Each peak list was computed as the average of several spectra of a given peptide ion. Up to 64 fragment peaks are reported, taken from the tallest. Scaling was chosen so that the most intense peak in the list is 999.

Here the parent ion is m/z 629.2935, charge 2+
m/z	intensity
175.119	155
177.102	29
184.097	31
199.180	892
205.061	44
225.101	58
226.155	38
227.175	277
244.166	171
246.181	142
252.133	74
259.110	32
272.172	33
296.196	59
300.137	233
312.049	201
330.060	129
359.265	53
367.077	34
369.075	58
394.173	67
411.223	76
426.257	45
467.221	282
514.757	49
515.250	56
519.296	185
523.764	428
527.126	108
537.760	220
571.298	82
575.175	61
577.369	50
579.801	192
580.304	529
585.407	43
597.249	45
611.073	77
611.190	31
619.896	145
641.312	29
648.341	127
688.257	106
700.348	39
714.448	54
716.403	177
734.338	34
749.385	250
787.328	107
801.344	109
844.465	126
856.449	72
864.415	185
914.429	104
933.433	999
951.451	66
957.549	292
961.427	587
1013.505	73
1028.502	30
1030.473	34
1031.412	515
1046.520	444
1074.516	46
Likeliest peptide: LLS[Phospho]DTEC[Carbamidomethyl]LVK (secure)
Modified residues: phosphorylation on S3 and carbamidomethylation on C7; Share of listed intensity explained: 58%; Source protein: Phosphoribosylaminoimidazole-succinocarboxamide synthase (purC, P0A7D7); Taxon: Escherichia coli
Peak annotations:
mz,ion
246.181,y2 +VK
359.265,y3 +L
519.296,y4 +C[Carbamidomethyl]
648.341,y5 +E
749.385,y6 +T
864.415,y7 +D
1031.412,y8 +S[Phospho]
227.175,b2 +LL
394.173,b3 +S[Phospho]
933.433,y8-H3PO4
467.221,y8-H3PO4^2
1046.520,y9-H3PO4
523.764,y9-H3PO4^2
296.196,b3-H3PO4
411.223,b4-H3PO4
641.312,b6-H3PO4
801.344,b7-H3PO4
914.429,b8-H3PO4
1013.505,b9-H3PO4
199.180,a2
580.304,prec-H3PO4^2

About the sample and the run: The analysed material came from Escherichia coli. Method used for fragmentation: HCD.